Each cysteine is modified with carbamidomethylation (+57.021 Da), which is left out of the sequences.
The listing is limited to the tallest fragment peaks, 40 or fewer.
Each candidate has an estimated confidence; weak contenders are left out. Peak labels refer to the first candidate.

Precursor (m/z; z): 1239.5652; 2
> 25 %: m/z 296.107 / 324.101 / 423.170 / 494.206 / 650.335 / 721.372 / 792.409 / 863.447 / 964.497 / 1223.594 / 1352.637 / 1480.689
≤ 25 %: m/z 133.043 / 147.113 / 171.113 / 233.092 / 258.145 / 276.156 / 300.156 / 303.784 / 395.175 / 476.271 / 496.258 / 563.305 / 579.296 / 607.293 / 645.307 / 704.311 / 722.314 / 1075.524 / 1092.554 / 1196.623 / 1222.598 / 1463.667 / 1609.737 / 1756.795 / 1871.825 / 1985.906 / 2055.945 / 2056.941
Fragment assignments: 147.113 -> y1, 276.156 -> y2, 476.271 -> y4, 563.305 -> y5, 650.335 -> y6, 721.372 -> y7, 792.409 -> y8, 863.447 -> y9, 964.497 -> y10, 1092.554 -> y11, 1223.594 -> y12, 1352.637 -> y13, 1480.689 -> y14, 1609.737 -> y15, 1756.795 -> y16, 1871.825 -> y17, 2055.945 -> y19, 324.101 -> b2, 423.170 -> b3, 494.206 -> b4, 607.293 -> b5, 722.314 -> b6, 258.145 -> y2-H2O, 1075.524 -> y11-NH3, 1463.667 -> y14-NH3, 704.311 -> b6-H2O, 133.043 -> a1, 296.107 -> a2, 395.175 -> a3, 579.296 -> a5, 171.113 -> int. VA, 300.156 -> int. ALD, 2056.941 -> y19 M+1
Suggested sequence: CYVALDFEQEMQTAAASSSLEK, 0.99
Formula: C105H164N26O39S2; Precursor error: +2.7 ppm; Bonds covered: 19 of 21; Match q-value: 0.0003; Protein match: Actin, cytoplasmic-like (LOC116301916, A0A6P8IJM9); Specificity: one end was not made by the enzyme

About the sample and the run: Organism of origin: Actinia fragacea. Digested with trypsin. MS/MS on Q Exactive HF, fragmentation by HCD.